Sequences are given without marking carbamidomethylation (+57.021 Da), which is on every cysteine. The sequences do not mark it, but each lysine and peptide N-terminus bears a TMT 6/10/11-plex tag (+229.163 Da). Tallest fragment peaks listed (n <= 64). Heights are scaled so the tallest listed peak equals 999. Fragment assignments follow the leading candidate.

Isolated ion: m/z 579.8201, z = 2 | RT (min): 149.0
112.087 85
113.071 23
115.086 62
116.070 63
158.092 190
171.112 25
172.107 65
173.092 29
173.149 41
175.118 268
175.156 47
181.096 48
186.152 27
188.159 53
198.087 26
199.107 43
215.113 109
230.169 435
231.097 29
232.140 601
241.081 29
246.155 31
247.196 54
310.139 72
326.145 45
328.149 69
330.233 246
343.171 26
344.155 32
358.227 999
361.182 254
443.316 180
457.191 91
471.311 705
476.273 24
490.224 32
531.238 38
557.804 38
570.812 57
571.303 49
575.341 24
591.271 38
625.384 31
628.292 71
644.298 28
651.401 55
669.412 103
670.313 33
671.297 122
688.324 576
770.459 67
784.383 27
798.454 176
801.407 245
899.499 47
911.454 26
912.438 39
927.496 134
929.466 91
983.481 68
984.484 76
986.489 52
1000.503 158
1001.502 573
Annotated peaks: 112.087 (R-NH3 immonium); 158.092 (y1-NH3); 171.112 (internal-PT-CO); 175.118 (y1); 181.096 (internal-PT-H2O); 199.107 (internal-PT); 215.113 (y2-NH3); 230.169 (intact tag); 231.097 (internal-TE); 232.140 (y2); 310.139 (internal-PTE-H2O); 328.149 (internal-PTE); 330.233 (a1); 343.171 (y3-H2O); 344.155 (y3-NH3); 358.227 (b1); 361.182 (y3); 443.316 (a2); 457.191 (internal-PTEE); 471.311 (b2); 490.224 (y4); 570.812 (parent-H2O++); 571.303 (parent-NH3++); 591.271 (y5); 651.401 (b4-H2O); 669.412 (b4); 670.313 (y6-H2O); 671.297 (y6-NH3); 688.324 (y6); 770.459 (a5); 784.383 (y7-NH3); 798.454 (b5); 801.407 (y7); 899.499 (a6); 927.496 (b6)
Likeliest peptide: QIPTEEGR, probability 99%
Modified residues: only the fixed ones
Elemental formula: C46[13C]4H84N13[15N]O17
Calculated mass: 1157.6243 Da
Mass error: +1.1 ppm
Bonds covered: 7 of 7
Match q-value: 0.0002
Protein: Intraflagellar transport protein 80 (CHLRE_03g204150v5, A5Z0S9)
Position in protein: 649-656
Species: Chlamydomonas reinhardtii
Order taken from the database: none

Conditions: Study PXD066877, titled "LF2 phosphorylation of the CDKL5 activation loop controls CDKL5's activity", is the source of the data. The biological source of the sample is Chlamydomonas reinhardtii. Recorded for this sample: method: TMT 6-plex, Q Exactive Plus. The protein sample was treated with trypsin for digestion. Ions fragmented via HCD.